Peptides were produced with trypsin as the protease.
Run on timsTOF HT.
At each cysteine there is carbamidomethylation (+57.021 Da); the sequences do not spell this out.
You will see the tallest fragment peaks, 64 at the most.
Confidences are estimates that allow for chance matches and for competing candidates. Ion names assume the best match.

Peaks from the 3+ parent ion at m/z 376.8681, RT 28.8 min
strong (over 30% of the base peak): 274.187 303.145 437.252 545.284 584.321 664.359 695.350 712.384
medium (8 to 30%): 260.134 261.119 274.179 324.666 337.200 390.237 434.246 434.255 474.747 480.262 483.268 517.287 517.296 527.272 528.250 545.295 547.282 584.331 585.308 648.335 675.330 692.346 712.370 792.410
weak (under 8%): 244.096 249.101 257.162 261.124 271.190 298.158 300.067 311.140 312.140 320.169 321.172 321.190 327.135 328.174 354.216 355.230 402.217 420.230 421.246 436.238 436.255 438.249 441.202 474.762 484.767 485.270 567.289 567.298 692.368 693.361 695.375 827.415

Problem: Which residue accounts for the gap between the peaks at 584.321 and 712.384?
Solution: The difference is 128.063, which corresponds to glutamine (Q), residue mass 128.059.

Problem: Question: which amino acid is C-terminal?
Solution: Arginine, i.e. R.

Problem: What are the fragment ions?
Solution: y2 +VR (274.187); y3 +Y (437.252); y4 +F (584.321); y5 +Q (712.384); y7 2+ +RP (483.268); b2 +YR (320.169); b4 +PQ (545.284); b5 +F (692.346); y2-NH3 (257.162); y3-NH3 (420.230); y4-NH3 (567.289); y5-NH3 (695.350); y6-NH3 (792.410); y7-NH3 2+ (474.762); b2-NH3 (303.145); b4-H2O (527.272); b4-NH3 (528.250); b5-NH3 (675.330); a4 (517.287); a5 (664.359); FY internal (311.140)

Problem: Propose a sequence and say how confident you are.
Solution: YRPQFYVR (0.99)

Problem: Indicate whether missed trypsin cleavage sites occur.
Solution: Missed cleavages: none.

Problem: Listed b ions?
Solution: b2, b4 and b5.

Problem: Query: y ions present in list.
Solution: y2, y3, y4, y5 and y7.

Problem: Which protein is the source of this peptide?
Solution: Elongation factor Tu (tuf, A0A3M7TJ53), residues 328 to 335.